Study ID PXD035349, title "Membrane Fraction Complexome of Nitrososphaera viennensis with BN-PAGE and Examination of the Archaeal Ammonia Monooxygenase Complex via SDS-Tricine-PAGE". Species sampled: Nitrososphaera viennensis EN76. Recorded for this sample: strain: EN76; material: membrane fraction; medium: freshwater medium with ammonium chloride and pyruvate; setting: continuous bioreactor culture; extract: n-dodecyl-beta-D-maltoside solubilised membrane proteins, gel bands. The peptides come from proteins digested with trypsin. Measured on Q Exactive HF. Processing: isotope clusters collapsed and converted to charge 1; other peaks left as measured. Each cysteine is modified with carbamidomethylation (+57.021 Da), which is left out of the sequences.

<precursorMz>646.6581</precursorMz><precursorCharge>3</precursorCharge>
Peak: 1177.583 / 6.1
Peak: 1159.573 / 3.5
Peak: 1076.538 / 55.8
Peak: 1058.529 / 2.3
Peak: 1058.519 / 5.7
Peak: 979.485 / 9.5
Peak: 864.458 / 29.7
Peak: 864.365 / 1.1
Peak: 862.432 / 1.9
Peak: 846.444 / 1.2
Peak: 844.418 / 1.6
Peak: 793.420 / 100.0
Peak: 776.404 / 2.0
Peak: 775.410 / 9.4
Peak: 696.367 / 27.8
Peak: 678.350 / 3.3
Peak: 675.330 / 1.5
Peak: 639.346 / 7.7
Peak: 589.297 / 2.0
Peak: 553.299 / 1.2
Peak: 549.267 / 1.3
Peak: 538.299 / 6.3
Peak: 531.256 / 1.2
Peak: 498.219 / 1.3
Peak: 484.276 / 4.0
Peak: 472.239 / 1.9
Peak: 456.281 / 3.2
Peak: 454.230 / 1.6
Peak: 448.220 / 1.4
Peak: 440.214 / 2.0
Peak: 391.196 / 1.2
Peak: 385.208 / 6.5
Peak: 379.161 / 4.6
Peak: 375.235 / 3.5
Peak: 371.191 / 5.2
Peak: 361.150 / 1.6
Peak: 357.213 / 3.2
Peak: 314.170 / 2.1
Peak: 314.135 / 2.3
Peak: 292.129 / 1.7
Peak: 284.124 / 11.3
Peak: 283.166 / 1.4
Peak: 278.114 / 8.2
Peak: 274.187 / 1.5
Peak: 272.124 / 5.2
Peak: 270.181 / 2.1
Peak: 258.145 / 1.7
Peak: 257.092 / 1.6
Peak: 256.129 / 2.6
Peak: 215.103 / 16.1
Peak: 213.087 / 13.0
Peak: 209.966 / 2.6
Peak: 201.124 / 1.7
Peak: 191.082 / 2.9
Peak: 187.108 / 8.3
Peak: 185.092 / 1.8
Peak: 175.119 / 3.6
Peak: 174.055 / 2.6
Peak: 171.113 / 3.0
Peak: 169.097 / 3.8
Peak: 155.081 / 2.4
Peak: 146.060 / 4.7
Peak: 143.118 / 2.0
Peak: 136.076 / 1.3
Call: VDVGLSW(+3.99)TPDAPGTYTVR
Probability correct: 90%
Also possible: none
PTMs: oxidation to kynurenine on W7 | Monoisotopic mass: 1936.9531 Da | Mass error: -0.3 ppm | Matched intensity: 92% | Cleavages seen: 15 of 17 | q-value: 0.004 | Precursor neutral mass: 1936.952 Da | Order taken from the database: V1-D2, S6-W7
Assigned peaks: 136.076 imm Y; 143.118 int GL-CO; 155.081 int PG; 169.097 int AP; 171.113 int GL; 175.119 y1; 185.092 int PD-CO; 187.108 a2; 201.124 int LS; 213.087 int PD; 215.103 b2; 256.129 int PGT; 258.145 int GLS; 270.181 int VGL; 272.124 int DVG; 274.187 y2; 278.114 int SW(+3.99); 284.124 int PDA; 292.129 int W(+3.99)T; 314.135 int TPD; 314.170 b3; 357.213 int VGLS; 361.150 int SW(+3.99)T-H2O; 371.191 b4; 375.235 y3; 379.161 int SW(+3.99)T; 385.208 int DVGL; 391.196 int LSW(+3.99); 448.220 int GLSW(+3.99); 456.281 a5; 484.276 b5; 538.299 y4; 553.299 b6-H2O; 589.297 y11++; 639.346 y5; 675.330 y12-H2O++; 678.350 y6-H2O; 696.367 y6; 775.410 y7-H2O; 793.420 y7; 844.418 b8-H2O; 846.444 y8-H2O; 862.432 b8; 864.458 y8; 979.485 y9; 1058.529 y10-H2O; 1076.538 y10; 1159.573 y11-H2O; 1177.583 y11